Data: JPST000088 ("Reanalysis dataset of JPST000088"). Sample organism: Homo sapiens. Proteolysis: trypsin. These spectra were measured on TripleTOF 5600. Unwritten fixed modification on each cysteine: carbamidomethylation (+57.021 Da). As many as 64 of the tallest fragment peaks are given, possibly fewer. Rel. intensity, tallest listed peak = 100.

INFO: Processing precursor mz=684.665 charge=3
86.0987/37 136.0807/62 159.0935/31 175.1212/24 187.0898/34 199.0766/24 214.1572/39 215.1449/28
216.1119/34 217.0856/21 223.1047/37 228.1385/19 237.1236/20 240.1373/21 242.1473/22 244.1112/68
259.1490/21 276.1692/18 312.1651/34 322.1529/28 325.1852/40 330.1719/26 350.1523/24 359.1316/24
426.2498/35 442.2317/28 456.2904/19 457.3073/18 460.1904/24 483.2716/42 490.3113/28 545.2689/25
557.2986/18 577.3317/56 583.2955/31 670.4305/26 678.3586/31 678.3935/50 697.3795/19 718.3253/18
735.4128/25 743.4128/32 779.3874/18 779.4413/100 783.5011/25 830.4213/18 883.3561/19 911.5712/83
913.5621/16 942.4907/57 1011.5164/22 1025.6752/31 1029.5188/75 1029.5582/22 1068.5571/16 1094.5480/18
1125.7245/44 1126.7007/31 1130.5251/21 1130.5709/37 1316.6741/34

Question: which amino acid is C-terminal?
That is arginine (R).

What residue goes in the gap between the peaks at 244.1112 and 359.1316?
Spacing 115.0204 -> aspartate (D), residue mass 115.0269.

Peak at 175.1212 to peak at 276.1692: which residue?
Here the gap is 101.0480, a match for threonine (T) with its residue mass of 101.0477.

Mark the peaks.
779.44 [y7], 1029.52 [y9], 244.11 [b2], 942.49 [y8], 577.33 [y5], 678.39 [y6], 1130.57 [y10], 86.10 [imm. L/I], 216.11 [a2], 1316.67 [y11], 159.09 [imm. W], 490.31 [y4], 330.17 [internal DTL], 175.12 [y1], 359.13 [b3], 460.19 [b4], 1011.52 [y9-H2O], 276.17 [y2], 718.33 [b6-H2O]

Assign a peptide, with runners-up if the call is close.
{"GWDTLYWTSYTTSTITR": "near certain"}

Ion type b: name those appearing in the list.
b2, b3 and b4.

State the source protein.
Prolow-density lipoprotein receptor-related protein 1 (LRP1, Q07954), residues 2293 to 2309.